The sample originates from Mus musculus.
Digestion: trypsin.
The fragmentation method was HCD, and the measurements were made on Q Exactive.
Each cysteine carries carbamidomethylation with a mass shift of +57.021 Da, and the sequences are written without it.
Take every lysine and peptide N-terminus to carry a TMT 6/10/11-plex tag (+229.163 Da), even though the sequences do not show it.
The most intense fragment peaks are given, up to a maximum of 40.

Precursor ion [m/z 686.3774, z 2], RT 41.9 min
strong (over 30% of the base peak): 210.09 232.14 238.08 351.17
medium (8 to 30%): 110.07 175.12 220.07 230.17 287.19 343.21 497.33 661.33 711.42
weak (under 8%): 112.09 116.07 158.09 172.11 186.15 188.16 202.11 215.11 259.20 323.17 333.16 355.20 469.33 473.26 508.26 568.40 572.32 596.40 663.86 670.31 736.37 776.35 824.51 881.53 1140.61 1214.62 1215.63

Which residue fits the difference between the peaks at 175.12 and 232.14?
The gap equals 57.02 and corresponds to glycine (G), which has a residue mass of 57.02.

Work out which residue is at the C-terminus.
Arginine, i.e. R.

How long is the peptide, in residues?
Its length is 12 residues.

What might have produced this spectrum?
GPLVDIGSGDGR
Match confidence: 0.99

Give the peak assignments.
m/z 112.09: Imm-R-NH3
m/z 158.09: y1-NH3
m/z 175.12: y1
m/z 215.11: y2-NH3
m/z 230.17: whole tag
m/z 232.14: y2
m/z 259.20: a1
m/z 287.19: b1
m/z 469.33: a3
m/z 497.33: b3
m/z 568.40: a4
m/z 596.40: b4
m/z 661.33: y7
m/z 711.42: b5
m/z 776.35: y8
m/z 824.51: b6
m/z 881.53: b7
m/z 1140.61: b10

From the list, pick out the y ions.
y1, y2, y7 and y8.

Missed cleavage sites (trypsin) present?
No, none.

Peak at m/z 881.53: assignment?
The m/z 881.53 peak is b7, meaning the first 7 residues (GPLVDIG), charge 1+.